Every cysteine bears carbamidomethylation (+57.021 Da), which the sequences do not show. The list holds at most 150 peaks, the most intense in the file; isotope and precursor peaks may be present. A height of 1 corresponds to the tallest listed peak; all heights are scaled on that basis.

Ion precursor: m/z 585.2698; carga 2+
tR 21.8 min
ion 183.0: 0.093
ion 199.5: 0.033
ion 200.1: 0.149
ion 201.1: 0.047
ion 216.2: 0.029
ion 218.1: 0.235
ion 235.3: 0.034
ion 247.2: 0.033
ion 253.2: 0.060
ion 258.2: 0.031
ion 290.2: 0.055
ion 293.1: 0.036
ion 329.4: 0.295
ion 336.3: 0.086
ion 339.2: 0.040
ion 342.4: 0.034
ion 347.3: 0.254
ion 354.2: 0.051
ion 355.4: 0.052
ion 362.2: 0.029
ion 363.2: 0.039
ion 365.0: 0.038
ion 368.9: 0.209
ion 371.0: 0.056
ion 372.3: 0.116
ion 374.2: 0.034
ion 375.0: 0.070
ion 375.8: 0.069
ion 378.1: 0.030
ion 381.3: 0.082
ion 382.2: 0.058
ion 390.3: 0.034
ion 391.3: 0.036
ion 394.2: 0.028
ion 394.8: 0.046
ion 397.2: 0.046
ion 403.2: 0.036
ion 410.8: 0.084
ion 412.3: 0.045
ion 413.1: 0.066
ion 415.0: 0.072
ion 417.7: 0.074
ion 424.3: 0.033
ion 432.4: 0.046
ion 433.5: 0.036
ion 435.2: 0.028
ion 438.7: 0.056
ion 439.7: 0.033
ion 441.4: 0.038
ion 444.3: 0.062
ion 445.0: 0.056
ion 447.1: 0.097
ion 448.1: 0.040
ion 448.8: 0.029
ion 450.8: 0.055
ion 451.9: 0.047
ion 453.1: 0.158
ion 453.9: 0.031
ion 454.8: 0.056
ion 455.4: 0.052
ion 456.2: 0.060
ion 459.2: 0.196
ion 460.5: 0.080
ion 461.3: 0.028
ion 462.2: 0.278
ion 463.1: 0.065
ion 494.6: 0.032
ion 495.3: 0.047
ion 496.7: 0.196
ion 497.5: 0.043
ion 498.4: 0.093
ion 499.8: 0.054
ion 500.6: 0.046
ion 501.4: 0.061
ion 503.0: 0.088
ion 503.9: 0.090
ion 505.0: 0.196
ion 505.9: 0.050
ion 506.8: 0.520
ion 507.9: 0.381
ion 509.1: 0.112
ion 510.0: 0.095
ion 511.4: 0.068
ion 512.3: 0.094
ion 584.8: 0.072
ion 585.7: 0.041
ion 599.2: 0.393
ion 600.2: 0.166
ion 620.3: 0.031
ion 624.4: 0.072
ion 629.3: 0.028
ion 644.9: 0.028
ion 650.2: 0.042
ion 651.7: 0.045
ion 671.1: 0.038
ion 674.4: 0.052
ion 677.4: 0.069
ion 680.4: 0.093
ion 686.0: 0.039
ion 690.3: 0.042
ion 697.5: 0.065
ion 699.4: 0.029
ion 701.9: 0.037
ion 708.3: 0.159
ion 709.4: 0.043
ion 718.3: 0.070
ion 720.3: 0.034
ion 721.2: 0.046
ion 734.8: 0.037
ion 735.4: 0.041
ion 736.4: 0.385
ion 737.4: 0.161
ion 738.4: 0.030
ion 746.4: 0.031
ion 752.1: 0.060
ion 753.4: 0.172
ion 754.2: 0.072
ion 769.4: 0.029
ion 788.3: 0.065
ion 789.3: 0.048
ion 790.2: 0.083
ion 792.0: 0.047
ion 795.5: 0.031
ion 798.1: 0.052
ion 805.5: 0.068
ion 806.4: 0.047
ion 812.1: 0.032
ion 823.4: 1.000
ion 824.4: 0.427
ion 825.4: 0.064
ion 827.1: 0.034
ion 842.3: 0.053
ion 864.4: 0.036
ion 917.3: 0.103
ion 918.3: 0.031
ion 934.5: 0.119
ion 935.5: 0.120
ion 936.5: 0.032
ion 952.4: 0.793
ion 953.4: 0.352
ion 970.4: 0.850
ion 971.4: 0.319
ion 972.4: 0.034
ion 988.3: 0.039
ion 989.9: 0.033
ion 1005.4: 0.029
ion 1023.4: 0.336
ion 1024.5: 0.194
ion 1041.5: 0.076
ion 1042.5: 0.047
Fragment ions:
183.0	b2-17
200.1	b2
218.1	y2
347.3	y3 or b3
368.9	y6^2
462.2	y4
463.1	y4+i
512.3	b9^2
599.2	y5
600.2	y5+i
680.4	a6
690.3	b6-18
708.3	b6
709.4	b6+i
718.3	y6-18
736.4	y6
737.4	y6+i
823.4	y7
824.4	y7+i
952.4	b8
953.4	b8+i
970.4	y8
971.4	y8+i
1023.4	b9
1024.5	b9+i
Possible identities: {"AQFSHHDEAK": "99%"}
Elemental formula: C50H72N16O17; Theoretical neutral mass: 1168.5261 Da; Backbone bonds with an ion: 7 of 9; From protein: Purine-binding chemotaxis protein CheW (cheW, Q6MHR9); Protein's organism: Bdellovibrio bacteriovorus; Measured neutral mass: 1168.525 Da; Cleavage: one end was not made by the enzyme; Residues the ladder does not order: A1-Q2, D7-E8

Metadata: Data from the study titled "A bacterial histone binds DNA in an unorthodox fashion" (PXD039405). The sample: organism: Bdellovibrio bacteriovorus; material: cells; extract: sucrose gradient top fraction (soluble cytosolic proteins); method: LTQ Orbitrap Velos, CID, 120 min stepped gradient. Protease used: trypsin. Fragmentation by CID. Fragments were measured at unit resolution, so match them within 0.5 m/z.